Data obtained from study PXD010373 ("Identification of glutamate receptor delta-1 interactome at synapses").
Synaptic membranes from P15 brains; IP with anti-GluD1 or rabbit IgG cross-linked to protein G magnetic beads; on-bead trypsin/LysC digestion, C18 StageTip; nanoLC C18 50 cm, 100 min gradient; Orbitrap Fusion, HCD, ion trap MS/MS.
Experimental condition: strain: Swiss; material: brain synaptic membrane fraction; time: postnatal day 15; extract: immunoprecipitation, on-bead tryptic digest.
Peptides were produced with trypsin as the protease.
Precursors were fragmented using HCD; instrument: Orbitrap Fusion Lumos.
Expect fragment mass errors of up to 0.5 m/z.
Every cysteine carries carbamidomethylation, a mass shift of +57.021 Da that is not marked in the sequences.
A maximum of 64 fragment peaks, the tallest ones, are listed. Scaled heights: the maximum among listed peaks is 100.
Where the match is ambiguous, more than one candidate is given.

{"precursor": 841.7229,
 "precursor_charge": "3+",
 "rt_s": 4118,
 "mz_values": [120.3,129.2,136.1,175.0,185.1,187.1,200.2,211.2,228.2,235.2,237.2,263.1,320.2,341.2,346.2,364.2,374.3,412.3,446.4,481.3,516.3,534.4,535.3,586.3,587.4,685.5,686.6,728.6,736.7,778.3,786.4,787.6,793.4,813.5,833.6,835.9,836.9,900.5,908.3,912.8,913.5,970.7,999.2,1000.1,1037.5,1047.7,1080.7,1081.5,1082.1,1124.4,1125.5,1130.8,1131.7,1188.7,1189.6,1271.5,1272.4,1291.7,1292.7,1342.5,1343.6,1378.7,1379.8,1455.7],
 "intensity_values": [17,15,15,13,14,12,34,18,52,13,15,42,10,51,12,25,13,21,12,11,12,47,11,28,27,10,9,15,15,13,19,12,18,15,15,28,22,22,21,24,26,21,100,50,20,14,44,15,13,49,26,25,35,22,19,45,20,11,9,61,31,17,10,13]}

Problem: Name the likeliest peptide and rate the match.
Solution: FDTYGDGMGRYNVFNFQHIGGK
P(correct): 99%

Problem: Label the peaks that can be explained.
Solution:
- 129.2: y1-H2O
- 136.1: Y immonium
- 187.1: y2-NH3
- 235.2: a2
- 263.1: b2
- 320.2: y6²⁺
- 346.2: b3-H2O
- 364.2: b3
- 374.3: y4
- 786.4: y7
- 835.9: precursor-H2O³⁺
- 900.5: y8
- 912.8: y16²⁺
- 970.7: y17²⁺
- 999.2: y18²⁺
- 1047.7: y9
- 1080.7: y19²⁺
- 1188.7: y21²⁺

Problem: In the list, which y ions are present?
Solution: y4, y6, y7, y8, y9, y16, y17, y18, y19 and y21.

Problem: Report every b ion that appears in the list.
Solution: b2 and b3.

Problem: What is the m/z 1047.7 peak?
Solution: m/z 1047.7 represents y9, namely the last 9 residues (FNFQHIGGK), charge 1+.